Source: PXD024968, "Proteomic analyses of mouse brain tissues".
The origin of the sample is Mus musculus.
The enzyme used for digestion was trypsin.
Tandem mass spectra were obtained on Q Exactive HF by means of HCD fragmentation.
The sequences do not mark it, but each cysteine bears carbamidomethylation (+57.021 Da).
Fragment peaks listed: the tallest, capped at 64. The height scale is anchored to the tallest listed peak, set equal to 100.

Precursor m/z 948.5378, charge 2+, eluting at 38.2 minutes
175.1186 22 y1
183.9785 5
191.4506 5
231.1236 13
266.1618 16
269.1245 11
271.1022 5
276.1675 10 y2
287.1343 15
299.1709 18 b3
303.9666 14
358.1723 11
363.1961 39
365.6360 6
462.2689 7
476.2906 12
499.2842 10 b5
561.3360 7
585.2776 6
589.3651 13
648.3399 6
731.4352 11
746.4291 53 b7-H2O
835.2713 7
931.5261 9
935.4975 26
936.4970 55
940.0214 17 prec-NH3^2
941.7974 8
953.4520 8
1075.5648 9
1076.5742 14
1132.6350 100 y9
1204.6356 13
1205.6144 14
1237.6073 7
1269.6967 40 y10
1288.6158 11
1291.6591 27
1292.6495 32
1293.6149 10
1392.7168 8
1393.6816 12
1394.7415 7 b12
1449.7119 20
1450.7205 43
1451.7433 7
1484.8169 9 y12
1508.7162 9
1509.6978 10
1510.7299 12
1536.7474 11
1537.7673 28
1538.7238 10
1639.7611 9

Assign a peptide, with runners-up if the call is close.
LANLSKHPKFEEILTR, 0.99